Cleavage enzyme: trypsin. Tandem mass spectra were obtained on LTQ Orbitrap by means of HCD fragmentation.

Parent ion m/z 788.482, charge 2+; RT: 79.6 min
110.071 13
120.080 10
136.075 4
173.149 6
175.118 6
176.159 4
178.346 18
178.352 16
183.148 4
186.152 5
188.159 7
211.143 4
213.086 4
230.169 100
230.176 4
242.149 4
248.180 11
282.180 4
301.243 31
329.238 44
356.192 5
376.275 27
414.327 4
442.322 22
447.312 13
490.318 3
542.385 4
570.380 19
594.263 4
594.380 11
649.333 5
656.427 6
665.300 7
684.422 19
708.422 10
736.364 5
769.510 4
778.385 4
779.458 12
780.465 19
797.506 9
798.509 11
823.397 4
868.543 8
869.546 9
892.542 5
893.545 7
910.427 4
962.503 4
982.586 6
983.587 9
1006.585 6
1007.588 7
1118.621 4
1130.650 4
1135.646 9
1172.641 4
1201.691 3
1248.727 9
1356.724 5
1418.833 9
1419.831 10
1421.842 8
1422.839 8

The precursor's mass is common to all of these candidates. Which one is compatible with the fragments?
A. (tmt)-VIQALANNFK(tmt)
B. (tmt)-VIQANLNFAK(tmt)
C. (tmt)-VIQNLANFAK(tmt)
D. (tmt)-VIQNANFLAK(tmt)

C: (tmt)-VIQNLANFAK(tmt). Ion matches (b and y): 5 for A, 10 for B, 14 for C and 8 for D.

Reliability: almost certain, 99%
Peak labels: immonium F (120.080), cleaved tag (230.169), a1 (301.243), b1 (329.238), internal IQN (356.192), y1 (376.275), a2 (414.327), b2 (442.322), y2 (447.312), a3 (542.385), b3 (570.380), y3 (594.380), a4 (656.427), b4 (684.422), y4 (708.422), a5 (769.510), y5 (779.458), b5 (797.506), b6 (868.543), b6 M+1 (869.546), y6 (892.542), b7 (982.586), y7 (1006.585), y7 M+1 (1007.588)